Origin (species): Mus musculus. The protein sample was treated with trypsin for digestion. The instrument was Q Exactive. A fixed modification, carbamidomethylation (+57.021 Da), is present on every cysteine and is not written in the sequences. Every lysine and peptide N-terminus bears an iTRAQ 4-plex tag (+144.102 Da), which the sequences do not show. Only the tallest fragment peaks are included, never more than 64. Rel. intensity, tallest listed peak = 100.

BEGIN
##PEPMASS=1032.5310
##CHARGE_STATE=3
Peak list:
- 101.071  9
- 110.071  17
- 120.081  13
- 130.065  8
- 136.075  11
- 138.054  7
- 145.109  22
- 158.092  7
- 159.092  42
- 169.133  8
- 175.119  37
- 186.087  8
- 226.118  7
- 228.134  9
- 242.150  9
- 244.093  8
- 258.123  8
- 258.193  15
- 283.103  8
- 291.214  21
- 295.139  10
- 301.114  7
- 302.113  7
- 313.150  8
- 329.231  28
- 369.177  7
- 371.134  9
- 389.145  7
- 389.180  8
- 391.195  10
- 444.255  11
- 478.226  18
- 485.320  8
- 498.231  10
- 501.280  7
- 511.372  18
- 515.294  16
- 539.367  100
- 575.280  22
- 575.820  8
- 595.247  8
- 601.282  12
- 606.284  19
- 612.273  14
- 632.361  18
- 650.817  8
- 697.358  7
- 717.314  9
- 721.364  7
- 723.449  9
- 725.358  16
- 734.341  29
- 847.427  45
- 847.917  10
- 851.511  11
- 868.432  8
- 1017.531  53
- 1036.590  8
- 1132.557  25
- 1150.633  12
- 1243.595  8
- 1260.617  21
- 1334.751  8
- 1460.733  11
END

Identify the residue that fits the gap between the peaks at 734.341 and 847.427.
The gap comes to 113.086. The residue that fits is leucine or isoleucine (L/I), residue mass 113.084.

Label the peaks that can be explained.
101.071	immonium Q
145.109	whole tag
158.092	y(1)-NH3
159.092	immonium W
175.119	y(1)
186.087	int QG
228.134	int NL
242.150	int IQ
244.093	int QD
258.123	int AW
258.193	b(1)
295.139	int PSQ-H2O
301.114	int QDG
302.113	int WD
313.150	int PSQ
329.231	b(2)
371.134	int WDS-H2O
389.145	int WDS
391.195	y(3)
478.226	y(4)
498.231	int PSQGQ
511.372	a(4)
539.367	b(4)
606.284	y(5)
612.273	int PSQGQN
717.314	y(6)-NH3
723.449	b(6)
734.341	y(6)
847.427	y(7)
851.511	b(7)
1017.531	y(9)
1036.590	b(9)
1132.557	y(10)
1150.633	b(10)
1243.595	y(11)-NH3
1260.617	y(11)
1334.751	b(12)
1460.733	y(13)

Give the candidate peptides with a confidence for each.
IAPLPSQGQNLAWDSIQDGILQQSSER (confidence 99%)

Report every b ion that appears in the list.
b1, b2, b4, b6, b7, b9, b10 and b12.

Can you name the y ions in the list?
y1, y3, y4, y5, y6, y7, y9, y10, y11 and y13.

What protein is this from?
Spermatogenesis-associated protein 7 homolog (Spata7, Q80VP2), residues 304 to 330.